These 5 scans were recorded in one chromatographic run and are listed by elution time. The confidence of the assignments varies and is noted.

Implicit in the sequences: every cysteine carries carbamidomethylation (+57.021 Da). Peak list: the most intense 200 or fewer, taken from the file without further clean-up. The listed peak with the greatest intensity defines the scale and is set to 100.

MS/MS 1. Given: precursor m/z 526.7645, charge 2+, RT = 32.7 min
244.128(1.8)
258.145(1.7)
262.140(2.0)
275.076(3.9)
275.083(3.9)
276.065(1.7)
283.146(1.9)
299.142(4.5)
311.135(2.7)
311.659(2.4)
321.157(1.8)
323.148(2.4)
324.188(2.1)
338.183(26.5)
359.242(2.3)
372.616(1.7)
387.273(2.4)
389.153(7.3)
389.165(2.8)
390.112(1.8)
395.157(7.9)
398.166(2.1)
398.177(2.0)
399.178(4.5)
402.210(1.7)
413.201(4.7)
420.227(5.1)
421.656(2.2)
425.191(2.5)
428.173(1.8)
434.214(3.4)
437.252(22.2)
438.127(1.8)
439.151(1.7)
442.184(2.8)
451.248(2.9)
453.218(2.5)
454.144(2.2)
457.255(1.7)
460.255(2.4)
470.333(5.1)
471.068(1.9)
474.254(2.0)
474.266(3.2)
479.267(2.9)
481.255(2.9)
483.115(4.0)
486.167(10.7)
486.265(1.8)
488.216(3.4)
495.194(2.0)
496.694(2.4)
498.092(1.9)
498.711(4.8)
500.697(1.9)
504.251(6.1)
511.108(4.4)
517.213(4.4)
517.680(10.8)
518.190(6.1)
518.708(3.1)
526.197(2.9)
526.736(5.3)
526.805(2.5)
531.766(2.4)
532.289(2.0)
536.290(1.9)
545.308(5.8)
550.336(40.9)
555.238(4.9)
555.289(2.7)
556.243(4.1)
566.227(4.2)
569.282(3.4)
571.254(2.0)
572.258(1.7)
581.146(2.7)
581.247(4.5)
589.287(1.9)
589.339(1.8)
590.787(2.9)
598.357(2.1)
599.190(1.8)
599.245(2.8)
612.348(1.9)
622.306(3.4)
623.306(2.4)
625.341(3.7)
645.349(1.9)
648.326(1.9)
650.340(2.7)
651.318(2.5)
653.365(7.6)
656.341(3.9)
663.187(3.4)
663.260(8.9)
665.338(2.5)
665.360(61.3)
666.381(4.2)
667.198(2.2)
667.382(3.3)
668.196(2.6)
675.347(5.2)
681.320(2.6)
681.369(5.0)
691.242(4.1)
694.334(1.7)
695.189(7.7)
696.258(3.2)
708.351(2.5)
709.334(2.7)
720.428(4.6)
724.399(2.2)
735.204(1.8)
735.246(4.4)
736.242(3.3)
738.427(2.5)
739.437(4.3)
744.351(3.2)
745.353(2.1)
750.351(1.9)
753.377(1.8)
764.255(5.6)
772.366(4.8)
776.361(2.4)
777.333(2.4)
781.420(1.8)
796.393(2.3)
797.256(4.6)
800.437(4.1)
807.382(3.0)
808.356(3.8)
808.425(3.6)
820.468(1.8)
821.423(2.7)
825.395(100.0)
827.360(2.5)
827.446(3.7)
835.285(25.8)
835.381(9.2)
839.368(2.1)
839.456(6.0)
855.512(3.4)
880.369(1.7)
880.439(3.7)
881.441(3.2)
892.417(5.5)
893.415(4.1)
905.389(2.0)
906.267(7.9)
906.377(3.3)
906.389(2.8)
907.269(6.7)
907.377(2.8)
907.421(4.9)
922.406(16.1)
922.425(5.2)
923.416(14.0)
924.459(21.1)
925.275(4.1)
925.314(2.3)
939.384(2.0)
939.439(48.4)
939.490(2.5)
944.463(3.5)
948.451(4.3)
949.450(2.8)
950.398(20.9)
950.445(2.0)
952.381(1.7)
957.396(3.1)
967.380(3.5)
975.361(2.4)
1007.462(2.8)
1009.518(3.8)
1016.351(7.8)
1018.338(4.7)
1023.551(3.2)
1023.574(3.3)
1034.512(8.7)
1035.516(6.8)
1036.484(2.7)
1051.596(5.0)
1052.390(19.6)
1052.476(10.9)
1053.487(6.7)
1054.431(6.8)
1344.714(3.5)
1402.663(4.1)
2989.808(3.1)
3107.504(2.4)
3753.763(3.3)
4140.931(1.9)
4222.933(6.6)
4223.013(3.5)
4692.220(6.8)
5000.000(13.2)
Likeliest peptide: LNCDLVYR (firm)
Intensity explained: 35%
Backbone bonds with an ion: 6 of 7
Order not shown by the fragments: Y7-R8
What each peak is: 825.395 y6, 665.360 y5, 939.439 y7, 550.336 y4, 338.183 y2, 437.252 y3, 922.406 y7-17, 923.416 y7-17 M+1, 486.167 b4-17, 389.153 internal CDL, 420.227 y3-17, 413.201 y6(2+), 275.083 internal NC, 488.216 internal CDLV, 807.382 y6-18, 599.245 b5-17, 390.112 internal NCD, 321.157 y2-17, 276.065 internal CD

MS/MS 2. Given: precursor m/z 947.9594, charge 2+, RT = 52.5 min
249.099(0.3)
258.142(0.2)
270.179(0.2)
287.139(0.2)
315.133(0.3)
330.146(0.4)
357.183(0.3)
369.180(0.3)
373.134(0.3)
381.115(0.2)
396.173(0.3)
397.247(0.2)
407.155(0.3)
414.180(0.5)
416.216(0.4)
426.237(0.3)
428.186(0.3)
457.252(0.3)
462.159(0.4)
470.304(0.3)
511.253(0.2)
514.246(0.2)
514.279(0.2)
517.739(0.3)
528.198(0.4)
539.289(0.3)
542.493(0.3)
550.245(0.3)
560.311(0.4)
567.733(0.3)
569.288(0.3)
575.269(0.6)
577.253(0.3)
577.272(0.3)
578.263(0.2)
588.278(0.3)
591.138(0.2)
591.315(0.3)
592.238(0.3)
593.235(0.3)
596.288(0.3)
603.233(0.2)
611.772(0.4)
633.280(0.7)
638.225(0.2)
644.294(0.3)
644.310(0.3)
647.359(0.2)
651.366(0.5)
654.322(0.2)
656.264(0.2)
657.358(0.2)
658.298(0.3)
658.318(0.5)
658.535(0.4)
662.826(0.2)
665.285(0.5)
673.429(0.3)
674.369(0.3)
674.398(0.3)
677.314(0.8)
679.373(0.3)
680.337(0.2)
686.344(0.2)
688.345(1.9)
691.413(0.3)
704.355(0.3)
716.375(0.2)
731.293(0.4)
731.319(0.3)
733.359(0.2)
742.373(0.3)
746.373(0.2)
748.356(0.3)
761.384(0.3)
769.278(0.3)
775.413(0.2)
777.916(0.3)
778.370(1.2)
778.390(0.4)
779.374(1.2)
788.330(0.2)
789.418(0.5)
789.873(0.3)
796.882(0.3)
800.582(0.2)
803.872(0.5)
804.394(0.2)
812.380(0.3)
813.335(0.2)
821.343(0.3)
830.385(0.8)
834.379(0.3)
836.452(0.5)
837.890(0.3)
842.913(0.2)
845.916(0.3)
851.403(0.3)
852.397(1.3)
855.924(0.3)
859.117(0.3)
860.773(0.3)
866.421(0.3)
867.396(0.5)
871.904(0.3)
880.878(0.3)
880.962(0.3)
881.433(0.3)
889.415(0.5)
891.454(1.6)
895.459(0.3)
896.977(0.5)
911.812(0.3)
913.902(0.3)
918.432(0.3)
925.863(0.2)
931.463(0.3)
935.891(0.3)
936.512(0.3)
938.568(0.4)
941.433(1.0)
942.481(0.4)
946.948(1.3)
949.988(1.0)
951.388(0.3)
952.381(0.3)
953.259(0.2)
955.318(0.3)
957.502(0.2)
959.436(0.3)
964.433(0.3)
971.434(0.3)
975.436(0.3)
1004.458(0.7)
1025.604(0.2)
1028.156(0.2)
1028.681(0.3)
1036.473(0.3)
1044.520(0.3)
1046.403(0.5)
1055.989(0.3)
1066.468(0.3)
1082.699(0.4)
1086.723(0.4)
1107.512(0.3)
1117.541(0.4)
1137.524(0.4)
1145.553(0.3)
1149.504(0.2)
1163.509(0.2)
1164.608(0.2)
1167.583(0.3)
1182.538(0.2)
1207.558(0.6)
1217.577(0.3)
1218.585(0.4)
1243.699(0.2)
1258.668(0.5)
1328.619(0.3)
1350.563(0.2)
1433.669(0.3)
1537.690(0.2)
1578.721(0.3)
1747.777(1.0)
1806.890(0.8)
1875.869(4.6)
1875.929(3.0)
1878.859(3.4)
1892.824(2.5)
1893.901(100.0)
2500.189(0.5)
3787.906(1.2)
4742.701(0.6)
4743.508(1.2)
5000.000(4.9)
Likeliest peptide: KTESELSNDIICLCGR (tentative)
What each peak is: 688.345 b6, 891.454 y7, 852.397 b15-17(2+), 778.370 y6, 1004.458 b9, 1207.558 y10, 575.269 b5, 665.285 y5, 889.415 b8, 1117.541 b10

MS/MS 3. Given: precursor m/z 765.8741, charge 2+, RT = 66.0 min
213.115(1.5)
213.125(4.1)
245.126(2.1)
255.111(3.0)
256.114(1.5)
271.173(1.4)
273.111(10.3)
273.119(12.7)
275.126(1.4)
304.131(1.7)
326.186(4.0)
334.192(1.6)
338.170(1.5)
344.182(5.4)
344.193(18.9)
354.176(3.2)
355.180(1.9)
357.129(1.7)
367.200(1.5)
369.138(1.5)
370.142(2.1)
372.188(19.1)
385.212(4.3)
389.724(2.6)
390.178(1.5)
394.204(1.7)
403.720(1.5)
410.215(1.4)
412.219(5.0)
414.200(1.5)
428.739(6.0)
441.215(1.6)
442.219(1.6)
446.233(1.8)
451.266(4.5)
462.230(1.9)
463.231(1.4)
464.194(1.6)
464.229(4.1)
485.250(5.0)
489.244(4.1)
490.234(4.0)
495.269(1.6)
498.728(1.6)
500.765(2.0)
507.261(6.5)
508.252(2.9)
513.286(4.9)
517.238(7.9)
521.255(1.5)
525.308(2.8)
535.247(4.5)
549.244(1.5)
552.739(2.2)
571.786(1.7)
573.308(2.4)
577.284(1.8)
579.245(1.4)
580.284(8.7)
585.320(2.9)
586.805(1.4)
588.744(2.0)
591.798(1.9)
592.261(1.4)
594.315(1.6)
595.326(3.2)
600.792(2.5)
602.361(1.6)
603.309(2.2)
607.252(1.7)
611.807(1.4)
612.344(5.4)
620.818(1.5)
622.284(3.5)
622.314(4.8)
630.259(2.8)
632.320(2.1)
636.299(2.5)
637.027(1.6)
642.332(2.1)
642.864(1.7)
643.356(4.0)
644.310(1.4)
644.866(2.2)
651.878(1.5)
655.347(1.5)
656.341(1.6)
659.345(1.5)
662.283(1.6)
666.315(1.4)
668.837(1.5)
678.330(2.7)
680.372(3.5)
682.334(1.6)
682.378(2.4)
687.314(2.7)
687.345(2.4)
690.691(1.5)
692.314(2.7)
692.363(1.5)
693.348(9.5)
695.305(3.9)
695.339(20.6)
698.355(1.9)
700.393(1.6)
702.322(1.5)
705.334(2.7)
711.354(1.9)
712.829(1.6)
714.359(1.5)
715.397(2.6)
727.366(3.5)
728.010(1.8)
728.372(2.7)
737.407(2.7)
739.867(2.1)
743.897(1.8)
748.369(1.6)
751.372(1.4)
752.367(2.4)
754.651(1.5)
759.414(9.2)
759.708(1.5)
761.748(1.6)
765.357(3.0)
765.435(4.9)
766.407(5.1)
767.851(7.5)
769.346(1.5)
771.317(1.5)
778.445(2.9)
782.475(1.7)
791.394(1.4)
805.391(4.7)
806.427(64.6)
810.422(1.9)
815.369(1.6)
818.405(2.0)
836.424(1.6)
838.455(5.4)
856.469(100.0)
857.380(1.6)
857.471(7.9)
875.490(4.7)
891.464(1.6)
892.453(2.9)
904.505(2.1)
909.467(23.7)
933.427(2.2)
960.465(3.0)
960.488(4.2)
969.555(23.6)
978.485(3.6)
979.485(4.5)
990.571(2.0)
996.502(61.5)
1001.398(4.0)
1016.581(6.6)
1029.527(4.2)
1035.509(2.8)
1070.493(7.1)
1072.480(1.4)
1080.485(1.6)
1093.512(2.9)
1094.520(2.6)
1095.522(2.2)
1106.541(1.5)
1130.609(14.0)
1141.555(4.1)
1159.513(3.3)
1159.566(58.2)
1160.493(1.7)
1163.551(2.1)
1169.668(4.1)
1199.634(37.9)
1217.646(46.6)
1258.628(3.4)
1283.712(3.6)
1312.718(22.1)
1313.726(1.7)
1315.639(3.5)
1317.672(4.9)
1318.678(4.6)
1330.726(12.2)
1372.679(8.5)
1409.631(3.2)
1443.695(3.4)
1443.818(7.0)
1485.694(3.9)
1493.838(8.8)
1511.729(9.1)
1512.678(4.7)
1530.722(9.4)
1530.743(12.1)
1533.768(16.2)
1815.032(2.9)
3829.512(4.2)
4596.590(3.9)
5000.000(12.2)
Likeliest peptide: SAGGIYSTVEDLYR (fair)
What each peak is: 695.339 y5, 273.119 b4, 1530.743 precursor, 1372.679 y12, 451.266 y3, 1315.639 y11, 1258.628 y10, 1443.695 y13, 255.111 b4-18, 678.330 y12-17(2+), 636.299 b7, 245.126 a4, 818.405 b9-18, 1080.485 b11, 836.424 b9, 620.818 y10-18(2+)

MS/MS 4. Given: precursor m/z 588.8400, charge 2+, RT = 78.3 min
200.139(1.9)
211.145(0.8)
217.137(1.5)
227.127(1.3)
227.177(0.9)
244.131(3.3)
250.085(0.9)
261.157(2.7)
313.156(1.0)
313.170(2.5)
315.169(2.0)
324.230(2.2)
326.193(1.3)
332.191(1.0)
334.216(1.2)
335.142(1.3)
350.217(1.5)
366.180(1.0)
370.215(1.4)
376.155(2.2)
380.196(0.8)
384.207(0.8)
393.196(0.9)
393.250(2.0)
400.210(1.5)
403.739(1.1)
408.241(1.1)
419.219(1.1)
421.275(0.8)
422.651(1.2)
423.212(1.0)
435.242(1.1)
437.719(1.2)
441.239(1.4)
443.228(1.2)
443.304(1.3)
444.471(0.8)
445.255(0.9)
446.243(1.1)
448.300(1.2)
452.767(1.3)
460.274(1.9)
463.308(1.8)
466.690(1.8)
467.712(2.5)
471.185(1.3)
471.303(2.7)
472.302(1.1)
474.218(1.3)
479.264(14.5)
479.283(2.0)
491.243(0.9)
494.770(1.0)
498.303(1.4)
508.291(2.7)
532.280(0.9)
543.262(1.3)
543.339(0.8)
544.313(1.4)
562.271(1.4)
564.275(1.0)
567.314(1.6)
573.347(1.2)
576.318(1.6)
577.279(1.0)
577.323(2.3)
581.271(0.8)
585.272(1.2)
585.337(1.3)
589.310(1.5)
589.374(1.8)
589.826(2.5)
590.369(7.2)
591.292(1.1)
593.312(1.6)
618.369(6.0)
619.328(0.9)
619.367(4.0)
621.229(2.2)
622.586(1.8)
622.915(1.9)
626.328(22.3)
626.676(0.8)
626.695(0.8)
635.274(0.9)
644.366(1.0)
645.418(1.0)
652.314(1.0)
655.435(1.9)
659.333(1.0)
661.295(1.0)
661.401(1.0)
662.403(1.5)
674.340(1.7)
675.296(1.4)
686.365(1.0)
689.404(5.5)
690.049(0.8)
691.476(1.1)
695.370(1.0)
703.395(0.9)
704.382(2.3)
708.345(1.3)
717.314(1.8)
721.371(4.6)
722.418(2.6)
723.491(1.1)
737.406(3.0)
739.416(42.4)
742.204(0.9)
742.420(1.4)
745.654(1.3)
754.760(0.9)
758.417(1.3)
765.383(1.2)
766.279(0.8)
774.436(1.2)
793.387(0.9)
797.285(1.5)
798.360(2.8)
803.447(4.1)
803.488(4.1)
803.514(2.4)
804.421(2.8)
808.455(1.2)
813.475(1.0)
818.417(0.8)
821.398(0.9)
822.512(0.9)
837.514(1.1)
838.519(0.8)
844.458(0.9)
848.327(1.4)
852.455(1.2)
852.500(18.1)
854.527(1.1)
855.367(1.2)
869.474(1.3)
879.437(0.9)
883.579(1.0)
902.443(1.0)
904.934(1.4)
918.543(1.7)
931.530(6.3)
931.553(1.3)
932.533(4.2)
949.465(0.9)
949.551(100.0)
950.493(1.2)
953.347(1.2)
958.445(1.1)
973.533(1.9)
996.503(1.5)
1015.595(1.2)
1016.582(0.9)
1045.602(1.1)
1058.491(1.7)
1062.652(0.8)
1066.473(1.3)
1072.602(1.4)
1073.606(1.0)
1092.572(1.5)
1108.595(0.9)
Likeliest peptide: NIPILFFANK (good)
Intensity explained: 52%
Backbone bonds with an ion: 8 of 9
Protein: ADP-ribosylation factor-like protein 6 (XAT740_LOCUS58196, A0A816G156)
Order not shown by the fragments: N9-K10
What each peak is: 949.551 y8, 739.416 y6, 626.328 y5, 852.500 y7, 479.264 y4, 618.369 internal PILFF, 689.404 internal PILFFA, 619.367 internal PILFF M+1, 244.131 y2-17, 261.157 y2, 324.230 internal IPI, 315.169 y3-17, 200.139 a2, 370.215 y6(2+), 1045.602 y9-17, 366.180 internal FFA, 332.191 y3, 227.177 internal IL, 211.145 internal IP, 1062.652 y9

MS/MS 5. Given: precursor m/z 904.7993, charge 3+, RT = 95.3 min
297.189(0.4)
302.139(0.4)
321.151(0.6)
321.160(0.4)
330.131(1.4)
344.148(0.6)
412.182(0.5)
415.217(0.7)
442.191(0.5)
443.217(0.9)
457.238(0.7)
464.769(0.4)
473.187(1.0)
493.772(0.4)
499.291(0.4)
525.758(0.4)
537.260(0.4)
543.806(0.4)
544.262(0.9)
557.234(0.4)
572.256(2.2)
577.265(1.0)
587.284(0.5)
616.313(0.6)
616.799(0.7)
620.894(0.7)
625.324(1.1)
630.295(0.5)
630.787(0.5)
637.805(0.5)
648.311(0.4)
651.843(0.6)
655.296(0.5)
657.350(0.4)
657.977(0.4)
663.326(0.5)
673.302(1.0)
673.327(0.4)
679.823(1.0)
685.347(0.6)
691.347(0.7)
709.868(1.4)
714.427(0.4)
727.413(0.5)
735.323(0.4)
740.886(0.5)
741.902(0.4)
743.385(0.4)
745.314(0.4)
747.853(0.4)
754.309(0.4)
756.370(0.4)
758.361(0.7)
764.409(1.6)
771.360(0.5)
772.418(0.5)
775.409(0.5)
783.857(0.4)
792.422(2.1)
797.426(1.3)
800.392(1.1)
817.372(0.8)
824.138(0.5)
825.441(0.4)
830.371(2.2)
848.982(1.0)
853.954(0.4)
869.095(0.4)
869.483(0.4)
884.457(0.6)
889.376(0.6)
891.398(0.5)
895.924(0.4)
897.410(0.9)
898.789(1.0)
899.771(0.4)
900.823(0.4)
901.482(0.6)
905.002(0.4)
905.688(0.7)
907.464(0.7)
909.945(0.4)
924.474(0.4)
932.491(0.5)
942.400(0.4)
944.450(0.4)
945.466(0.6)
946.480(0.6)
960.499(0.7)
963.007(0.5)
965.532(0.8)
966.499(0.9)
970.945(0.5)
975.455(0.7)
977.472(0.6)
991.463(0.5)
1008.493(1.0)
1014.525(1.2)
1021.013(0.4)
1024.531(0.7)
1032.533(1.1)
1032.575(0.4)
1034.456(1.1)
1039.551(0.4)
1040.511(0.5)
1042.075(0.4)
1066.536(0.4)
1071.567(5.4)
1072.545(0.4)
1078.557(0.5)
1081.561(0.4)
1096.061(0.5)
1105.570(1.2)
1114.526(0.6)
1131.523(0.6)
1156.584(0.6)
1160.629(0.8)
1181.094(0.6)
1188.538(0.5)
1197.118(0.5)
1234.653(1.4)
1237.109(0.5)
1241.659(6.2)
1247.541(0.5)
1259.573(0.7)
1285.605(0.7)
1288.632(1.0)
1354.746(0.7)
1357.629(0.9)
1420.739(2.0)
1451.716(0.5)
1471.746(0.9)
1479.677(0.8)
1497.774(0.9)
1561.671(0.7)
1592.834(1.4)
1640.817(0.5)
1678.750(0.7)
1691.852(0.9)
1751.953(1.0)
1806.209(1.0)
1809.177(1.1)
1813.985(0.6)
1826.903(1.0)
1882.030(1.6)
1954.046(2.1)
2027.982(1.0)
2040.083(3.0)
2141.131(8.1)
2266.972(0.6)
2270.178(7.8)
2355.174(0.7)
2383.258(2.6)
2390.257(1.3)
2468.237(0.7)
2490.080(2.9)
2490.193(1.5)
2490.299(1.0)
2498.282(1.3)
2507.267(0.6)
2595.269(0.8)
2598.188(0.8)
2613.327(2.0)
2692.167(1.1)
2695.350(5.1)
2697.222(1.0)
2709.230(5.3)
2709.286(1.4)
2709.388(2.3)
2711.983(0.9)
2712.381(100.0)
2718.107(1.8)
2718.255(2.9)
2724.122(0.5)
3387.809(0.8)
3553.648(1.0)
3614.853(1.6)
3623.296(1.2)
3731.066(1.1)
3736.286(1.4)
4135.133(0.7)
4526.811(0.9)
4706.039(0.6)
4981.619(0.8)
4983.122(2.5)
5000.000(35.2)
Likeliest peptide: VNDIETSAWLEVIPAKPLYDFYK picked at isotope +1 (good)
Intensity explained: 11%
Backbone bonds with an ion: 11 of 22
Order not shown by the fragments: V1-N2, S7-A8, W9-E11, P14-K16, L18-K23
What each peak is: 2141.131 y18, 2270.178 y19, 1241.659 y10, 2040.083 y17, 2383.258 y20, 1882.030 y15, 2498.282 y21, 898.789 precursor-17(3+), 1354.746 y11, 945.466 y7, 932.491 b17(2+), 655.296 b6-17, 727.413 y12(2+)

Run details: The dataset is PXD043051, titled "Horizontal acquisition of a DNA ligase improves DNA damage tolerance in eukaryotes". The material is from Adineta vaga. The sample: material: whole animal soluble protein extract. Digestion of the proteins employed trypsin. Spectrometer: timsTOF Pro.